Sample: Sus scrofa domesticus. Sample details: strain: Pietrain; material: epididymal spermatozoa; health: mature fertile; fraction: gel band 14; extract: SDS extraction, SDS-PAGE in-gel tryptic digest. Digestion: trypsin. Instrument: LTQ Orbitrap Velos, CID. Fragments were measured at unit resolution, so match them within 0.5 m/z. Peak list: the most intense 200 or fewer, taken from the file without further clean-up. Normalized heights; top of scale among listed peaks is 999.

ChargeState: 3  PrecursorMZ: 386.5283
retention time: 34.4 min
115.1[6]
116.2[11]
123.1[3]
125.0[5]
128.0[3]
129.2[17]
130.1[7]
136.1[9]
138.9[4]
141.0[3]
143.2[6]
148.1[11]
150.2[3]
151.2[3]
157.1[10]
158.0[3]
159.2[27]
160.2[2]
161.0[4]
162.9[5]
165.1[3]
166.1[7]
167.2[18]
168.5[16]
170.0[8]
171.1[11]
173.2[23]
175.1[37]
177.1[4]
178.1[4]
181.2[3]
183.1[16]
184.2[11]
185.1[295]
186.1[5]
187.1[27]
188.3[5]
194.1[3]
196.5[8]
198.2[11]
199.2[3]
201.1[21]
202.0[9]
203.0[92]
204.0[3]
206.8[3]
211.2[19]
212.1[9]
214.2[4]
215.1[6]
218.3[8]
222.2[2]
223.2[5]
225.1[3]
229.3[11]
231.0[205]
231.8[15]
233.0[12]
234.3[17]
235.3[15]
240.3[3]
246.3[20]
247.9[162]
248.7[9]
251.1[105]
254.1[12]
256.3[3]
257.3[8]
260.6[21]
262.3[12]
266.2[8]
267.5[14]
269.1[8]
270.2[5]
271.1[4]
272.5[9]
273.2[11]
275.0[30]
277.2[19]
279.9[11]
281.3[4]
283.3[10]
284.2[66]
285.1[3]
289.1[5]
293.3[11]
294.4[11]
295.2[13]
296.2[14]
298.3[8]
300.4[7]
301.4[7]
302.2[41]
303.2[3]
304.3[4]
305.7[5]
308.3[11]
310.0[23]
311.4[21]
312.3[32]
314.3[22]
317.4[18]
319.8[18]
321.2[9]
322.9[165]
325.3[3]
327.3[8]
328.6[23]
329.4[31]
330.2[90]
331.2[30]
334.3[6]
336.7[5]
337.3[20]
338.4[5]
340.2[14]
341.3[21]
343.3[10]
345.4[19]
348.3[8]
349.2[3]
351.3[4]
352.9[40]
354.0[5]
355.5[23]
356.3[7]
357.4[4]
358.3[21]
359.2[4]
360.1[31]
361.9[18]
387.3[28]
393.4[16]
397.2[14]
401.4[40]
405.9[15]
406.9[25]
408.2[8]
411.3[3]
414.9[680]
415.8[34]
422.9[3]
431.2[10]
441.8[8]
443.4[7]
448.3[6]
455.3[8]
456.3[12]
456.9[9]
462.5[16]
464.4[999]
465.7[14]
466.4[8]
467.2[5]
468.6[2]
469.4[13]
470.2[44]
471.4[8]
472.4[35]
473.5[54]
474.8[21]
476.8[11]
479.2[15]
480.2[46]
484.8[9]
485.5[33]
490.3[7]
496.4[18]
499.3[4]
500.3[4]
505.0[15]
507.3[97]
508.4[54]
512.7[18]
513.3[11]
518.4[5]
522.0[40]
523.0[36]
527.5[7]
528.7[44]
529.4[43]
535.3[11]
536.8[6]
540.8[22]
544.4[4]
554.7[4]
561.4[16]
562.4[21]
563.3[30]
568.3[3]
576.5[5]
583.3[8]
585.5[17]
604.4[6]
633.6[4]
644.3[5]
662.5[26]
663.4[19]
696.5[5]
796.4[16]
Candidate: DDVALHNFAR 99%
Mods: none | Theoretical neutral mass: 1156.5625 Da | Share of listed intensity explained: 45% | Bonds covered: 6 of 9 | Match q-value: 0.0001
Labelled peaks: 175.1 y1 | 203.0 a2 | 231.0 b2 | 302.2 a3 | 322.9 y5++ | 330.2 b3 | 414.9 y7++ | 464.4 y8++ | 507.3 y4 | 522.0 y9++